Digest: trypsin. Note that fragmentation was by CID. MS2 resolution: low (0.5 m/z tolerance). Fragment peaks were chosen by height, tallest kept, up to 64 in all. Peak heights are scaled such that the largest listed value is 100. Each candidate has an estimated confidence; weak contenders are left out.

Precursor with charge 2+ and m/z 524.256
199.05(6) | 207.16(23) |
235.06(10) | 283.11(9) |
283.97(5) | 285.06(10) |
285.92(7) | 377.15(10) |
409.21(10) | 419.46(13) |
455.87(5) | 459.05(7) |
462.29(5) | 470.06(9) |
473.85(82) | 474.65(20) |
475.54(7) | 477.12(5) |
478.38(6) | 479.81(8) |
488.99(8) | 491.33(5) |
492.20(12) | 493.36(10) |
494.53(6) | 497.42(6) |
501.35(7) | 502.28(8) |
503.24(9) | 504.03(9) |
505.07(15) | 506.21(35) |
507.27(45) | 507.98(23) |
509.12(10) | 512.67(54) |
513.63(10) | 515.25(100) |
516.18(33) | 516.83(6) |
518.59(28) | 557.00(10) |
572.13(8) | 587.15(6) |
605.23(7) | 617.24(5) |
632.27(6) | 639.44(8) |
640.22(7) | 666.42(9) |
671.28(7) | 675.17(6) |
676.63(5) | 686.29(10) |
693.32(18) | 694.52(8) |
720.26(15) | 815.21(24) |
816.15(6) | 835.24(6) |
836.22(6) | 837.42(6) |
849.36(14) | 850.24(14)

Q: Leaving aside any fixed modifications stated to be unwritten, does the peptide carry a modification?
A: The answer is no.

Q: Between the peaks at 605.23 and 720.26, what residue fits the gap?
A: The spacing comes out at 115.03. That corresponds to aspartate (D), residue mass 115.03.

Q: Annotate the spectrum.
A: 377.15 [y3 +VMK] | 492.20 [y4 +D] | 605.23 [y5 +L] | 720.26 [y6 +D] | 849.36 [y7 +E] | 473.85 [y8++ +P] | 199.05 [b2 +TP] | 671.28 [b6] | 587.15 [y5-H2O] | 515.25 [parent-H2O++]

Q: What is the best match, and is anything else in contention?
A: TPEDLDVMK (almost certain, 99%)

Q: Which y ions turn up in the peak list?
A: y3, y4, y5, y6, y7 and y8.

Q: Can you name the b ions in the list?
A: b2 and b6.

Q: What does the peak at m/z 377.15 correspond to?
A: m/z 377.15, ion y3, the last 3 residues (VMK), charge 1+.